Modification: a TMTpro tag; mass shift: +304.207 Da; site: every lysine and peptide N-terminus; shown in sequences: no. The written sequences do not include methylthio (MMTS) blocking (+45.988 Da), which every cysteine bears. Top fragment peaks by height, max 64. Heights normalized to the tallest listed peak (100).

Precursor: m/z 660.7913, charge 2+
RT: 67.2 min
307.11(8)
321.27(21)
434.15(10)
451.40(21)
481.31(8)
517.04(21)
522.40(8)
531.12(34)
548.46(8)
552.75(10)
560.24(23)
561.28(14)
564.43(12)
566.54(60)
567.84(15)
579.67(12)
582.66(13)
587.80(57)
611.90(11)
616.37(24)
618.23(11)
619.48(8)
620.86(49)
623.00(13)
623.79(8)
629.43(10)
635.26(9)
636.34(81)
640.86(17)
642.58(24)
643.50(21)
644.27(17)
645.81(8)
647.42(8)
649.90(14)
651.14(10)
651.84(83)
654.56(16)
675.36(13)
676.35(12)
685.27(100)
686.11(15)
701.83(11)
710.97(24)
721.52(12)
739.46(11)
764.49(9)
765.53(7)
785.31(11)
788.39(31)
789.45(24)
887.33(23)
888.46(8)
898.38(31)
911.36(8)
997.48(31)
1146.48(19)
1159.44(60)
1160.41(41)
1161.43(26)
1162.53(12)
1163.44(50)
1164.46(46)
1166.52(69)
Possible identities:
  ESDCLVCR	very strong
Modified residues: only the fixed ones
Chemical formula: C45[13C]7H90N12[15N]2O17S4
Matched intensity: 29%
Cleavages seen: 6 of 7
Peak labels:
m/z 685.27: y5+
m/z 651.84: parent-H2O++
m/z 636.34: b3+
m/z 997.48: b6+
m/z 898.38: b5+
m/z 887.33: y7+
m/z 1146.48: b7+
m/z 686.11: y5+ M+1
m/z 618.23: b3-H2O+
m/z 785.31: b4+
m/z 434.15: b1+
m/z 888.46: y7+ M+1
m/z 307.11: y2-NH3+

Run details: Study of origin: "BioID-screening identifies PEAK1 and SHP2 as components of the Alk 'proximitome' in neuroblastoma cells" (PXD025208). Sample from Homo sapiens. Recorded for this sample: strain: neuroblastoma cell line expressing inducible ALK-BirA*; material: cells; extract: streptavidin pull-down of biotinylated proteins. For digestion, trypsin was used. Data were collected with CID fragmentation on Orbitrap Fusion Lumos. Fragments were measured at unit resolution, so match them within 0.5 m/z.